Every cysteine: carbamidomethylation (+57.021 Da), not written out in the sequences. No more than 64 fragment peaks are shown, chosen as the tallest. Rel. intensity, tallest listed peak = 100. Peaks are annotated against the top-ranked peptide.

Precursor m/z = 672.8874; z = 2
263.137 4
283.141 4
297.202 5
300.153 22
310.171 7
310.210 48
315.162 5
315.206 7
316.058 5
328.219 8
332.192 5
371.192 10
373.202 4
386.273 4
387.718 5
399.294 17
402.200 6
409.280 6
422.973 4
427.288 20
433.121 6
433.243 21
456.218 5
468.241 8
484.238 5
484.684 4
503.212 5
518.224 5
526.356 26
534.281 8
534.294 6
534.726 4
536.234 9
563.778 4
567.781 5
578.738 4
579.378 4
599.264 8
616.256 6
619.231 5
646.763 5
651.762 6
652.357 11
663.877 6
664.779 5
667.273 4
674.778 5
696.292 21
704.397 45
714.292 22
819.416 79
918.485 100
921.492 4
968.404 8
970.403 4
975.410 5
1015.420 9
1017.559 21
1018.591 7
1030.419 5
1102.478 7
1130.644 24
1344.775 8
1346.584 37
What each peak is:
310.210 b3-H2O
315.162 y3-NH3
328.219 b3
332.192 y3
371.192 int VVDG
399.294 a4
409.280 b4-H2O
427.288 b4
433.243 y4
526.356 b5
534.294 y5
663.877 parent-H2O++
704.397 y7
819.416 y8
918.485 y9
1017.559 y10
1130.644 y11
1344.775 parent
Putative peptide: LTLVVDGLTTQGK
How sure: confident
Modifications: none
Chemical formula: C59H105N15O20
Monoisotopic mass: 1343.7660 Da
Matched intensity: 57%
Source protein: Endodeoxyribonuclease RusA (rusA, A0A0H3C8F8)
Protein positions: 38-50
Protein's organism: Caulobacter vibrioides
Precursor neutral mass: 1343.760 Da
Specificity: one end was not made by the enzyme

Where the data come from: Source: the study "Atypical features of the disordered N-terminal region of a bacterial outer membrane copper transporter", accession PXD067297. This one is from Caulobacter vibrioides NA1000. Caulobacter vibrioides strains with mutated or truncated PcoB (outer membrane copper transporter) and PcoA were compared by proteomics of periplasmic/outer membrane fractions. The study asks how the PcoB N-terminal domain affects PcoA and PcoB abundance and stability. Experimental condition: strain: NA1000; medium: PYE. The digestion used trypsin. MS used: timsTOF Pro.